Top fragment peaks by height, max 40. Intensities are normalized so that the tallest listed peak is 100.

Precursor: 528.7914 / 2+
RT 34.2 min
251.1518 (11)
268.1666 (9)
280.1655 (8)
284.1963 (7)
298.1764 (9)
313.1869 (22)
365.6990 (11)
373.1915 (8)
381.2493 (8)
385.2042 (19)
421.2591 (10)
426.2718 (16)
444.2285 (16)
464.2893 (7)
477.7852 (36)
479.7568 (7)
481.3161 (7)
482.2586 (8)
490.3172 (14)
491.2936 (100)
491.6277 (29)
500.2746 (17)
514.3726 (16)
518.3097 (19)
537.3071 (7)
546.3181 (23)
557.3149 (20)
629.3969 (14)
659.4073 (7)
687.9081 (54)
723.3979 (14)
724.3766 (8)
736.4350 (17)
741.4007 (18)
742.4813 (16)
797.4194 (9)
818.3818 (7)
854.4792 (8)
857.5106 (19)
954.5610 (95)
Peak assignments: 500.2746 = y5; 426.2718 = b4; 557.3149 = b5; 741.4007 = b7; 854.4792 = b8; 298.1764 = y3-H2O; 482.2586 = y5-H2O; 724.3766 = b7-NH3
Proposed peptide: IAIQMPSLSP
Estimated probability: 80%
Other possibilities: none
Measured neutral mass: 1055.568 Da

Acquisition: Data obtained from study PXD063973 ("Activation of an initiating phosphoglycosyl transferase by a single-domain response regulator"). The biological material was derived from Myxococcus xanthus DK 1622. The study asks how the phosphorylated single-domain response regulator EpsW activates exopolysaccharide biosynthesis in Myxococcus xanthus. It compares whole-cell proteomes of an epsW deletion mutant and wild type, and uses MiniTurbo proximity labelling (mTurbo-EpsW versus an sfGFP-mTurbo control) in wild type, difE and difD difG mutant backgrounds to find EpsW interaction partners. Sample details: strain: DK1622 background; material: cells. Digestion was done with trypsin. The spectra come from Orbitrap Exploris 480, and fragmentation was by HCD.